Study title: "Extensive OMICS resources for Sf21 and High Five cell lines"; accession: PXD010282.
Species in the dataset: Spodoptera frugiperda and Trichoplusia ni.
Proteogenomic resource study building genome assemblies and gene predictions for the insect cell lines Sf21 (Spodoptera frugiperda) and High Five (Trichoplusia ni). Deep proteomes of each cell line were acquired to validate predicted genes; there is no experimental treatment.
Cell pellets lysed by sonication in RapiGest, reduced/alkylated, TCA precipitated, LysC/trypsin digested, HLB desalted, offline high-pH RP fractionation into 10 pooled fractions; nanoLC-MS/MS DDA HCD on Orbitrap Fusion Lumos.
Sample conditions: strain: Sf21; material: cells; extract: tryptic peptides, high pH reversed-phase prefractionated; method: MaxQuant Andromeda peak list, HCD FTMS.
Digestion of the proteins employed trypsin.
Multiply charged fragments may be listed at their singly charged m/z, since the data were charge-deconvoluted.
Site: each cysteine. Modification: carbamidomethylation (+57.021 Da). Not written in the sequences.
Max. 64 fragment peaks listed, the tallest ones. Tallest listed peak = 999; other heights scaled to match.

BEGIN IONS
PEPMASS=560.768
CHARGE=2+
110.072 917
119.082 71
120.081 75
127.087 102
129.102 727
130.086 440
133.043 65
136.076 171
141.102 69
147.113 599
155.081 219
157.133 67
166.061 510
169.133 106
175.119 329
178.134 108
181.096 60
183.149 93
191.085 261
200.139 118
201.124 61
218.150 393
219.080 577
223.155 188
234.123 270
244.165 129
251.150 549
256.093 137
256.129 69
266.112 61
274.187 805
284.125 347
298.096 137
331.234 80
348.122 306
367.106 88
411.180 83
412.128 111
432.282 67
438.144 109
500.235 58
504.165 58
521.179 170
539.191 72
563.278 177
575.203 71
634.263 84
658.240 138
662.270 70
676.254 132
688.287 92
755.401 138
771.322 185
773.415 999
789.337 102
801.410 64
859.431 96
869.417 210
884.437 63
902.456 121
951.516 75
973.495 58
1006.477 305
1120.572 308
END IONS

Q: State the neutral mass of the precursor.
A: Taking the proton mass 1.00728 off the m/z and then multiplying by 2 gives 1119.521 Da.

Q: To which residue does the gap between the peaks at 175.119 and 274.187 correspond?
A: Measured gap 99.068 versus residue mass 99.068: a match to valine (V).

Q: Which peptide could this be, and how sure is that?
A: M(ox)AEPISSDVR
Posterior probability: 0.99

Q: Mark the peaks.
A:
175.119 y1
274.187 y2
563.278 y5
773.415 y7
902.456 y8
973.495 y9
219.080 b2
348.122 b3
755.401 y7-H2O
155.081 b2-CH4SO
284.125 b3-CH4SO
191.085 a2
500.235 internal PISSD